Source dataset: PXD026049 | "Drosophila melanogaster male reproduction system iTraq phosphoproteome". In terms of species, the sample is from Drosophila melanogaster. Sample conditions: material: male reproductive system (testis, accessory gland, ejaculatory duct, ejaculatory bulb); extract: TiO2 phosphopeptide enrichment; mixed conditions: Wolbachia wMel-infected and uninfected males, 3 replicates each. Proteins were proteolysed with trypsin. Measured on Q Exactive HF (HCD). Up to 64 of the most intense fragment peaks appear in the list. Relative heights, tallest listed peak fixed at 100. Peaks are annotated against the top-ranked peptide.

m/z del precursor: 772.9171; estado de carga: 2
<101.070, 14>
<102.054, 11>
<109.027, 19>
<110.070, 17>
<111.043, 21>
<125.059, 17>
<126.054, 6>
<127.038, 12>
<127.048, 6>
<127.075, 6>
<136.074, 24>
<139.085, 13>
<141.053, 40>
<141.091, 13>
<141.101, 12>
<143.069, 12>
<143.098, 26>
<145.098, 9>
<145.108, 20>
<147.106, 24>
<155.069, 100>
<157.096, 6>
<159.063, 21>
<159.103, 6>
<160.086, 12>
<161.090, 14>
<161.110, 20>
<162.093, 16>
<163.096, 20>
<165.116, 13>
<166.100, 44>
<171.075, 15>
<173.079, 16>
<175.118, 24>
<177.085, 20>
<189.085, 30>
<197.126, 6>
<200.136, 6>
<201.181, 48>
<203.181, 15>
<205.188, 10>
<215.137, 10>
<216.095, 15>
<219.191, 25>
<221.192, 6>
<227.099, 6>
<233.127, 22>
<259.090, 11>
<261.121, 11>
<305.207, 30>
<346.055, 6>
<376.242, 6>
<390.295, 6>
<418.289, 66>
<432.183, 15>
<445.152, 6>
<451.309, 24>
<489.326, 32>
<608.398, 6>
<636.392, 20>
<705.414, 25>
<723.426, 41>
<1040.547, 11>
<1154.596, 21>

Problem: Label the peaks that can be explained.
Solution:
| m/z | ion |
|---|---|
| 177.085 | y2 |
| 418.289 | b1 |
| 489.326 | b2 |
| 636.392 | b3 |
| 723.426 | b4 |
| 1040.547 | b7 |
| 1154.596 | b8 |
| 705.414 | b4-H2O |
| 390.295 | a1 |
| 608.398 | a3 |
| 432.183 | internal PYGN |
| 136.074 | immonium Y |
| 305.207 | intact tag |

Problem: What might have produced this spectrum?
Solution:
1. (itraq8)-IAFSPYGNITSA (99%)

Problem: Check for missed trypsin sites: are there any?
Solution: No.

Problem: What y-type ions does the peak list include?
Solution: y2.

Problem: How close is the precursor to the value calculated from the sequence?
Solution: Taking 772.9167 as the calculated m/z, the error equals +0.5 ppm.

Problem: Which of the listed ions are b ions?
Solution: b1, b2, b3, b4, b7 and b8.